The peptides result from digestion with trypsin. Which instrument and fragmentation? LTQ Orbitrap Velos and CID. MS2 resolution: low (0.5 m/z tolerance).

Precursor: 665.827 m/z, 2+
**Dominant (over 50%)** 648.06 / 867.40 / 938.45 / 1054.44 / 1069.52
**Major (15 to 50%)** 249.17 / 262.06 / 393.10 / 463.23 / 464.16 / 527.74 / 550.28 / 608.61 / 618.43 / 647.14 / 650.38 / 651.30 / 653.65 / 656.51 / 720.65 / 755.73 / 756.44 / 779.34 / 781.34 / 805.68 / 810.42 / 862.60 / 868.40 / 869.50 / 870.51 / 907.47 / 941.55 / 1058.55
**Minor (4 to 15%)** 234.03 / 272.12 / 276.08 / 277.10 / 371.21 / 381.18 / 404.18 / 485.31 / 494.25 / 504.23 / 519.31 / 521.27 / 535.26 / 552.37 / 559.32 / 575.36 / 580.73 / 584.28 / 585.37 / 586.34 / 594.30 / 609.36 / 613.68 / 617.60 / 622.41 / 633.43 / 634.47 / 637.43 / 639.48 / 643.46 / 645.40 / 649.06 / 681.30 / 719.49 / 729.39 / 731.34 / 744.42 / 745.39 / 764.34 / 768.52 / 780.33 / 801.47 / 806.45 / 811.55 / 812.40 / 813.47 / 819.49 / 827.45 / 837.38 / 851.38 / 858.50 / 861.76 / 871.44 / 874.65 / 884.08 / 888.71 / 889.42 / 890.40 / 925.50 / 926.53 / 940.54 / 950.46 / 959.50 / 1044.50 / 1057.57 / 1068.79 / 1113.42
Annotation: a2 (234.03), b2 (262.06), b3 (393.10), y5 (463.23), b4 (464.16), b5-NH3 (504.23), b5 (521.27), y11²⁺ (535.26), y6 (550.28), precursor-H2O²⁺ (656.51), b7-NH3 (764.34), b7 (781.34), y8 (810.42), y8 13C (811.55), b8-NH3 (851.38), y9 (867.40), b9 (925.50), y10 (938.45), y11 (1069.52)
Hits:
* NFMAGFISGTTGK (confidence 0.99)
PTMs: none
Calculated mass: 1329.6387 Da
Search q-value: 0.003
Measured neutral mass: 1329.639 Da